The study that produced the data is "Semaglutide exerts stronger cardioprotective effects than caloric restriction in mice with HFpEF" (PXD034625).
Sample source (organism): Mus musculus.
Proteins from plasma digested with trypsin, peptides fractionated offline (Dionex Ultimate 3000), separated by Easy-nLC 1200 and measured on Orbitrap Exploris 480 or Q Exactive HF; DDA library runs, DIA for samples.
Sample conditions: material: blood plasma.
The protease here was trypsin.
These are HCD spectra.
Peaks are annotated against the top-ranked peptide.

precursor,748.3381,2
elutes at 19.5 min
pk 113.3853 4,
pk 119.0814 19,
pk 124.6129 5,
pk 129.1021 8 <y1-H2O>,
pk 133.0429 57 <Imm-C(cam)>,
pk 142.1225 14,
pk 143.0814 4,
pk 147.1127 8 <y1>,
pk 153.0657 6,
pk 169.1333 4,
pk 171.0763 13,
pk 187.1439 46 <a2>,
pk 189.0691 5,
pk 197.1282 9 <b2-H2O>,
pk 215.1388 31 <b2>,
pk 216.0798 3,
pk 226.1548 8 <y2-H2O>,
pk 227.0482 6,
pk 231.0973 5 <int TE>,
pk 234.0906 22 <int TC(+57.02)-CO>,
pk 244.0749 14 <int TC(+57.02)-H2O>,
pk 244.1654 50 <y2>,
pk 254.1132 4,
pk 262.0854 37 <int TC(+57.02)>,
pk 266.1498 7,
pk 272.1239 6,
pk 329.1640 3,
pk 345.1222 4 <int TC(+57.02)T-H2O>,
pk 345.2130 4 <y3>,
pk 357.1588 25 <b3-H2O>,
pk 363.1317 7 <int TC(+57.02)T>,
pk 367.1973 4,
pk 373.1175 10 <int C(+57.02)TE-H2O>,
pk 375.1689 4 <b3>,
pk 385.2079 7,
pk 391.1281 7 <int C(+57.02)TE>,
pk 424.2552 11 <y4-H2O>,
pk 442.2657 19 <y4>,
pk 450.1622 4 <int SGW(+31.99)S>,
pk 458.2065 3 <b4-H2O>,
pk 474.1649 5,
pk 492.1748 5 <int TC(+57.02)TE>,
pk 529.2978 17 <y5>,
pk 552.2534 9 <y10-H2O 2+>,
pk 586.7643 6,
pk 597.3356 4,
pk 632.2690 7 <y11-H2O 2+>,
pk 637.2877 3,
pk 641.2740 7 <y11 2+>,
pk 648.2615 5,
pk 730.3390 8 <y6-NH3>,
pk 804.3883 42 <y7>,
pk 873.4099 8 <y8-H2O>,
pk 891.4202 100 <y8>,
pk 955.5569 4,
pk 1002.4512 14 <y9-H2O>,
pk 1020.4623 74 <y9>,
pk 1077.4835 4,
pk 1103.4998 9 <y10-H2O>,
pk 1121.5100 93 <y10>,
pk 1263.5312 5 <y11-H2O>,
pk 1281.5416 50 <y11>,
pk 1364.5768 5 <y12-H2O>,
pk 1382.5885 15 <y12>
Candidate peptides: {"ITC(+57.02)TESGW(+31.99)SPTPK": "90%"}
Calculated mass: 1494.6661 Da; Mass error: -2.9 ppm; Backbone bonds with an ion: 11 of 12; From protein: Complement factor H-related 1 (Cfhr1, Q61406); Location: 75-87; Neutral mass: 1494.662 Da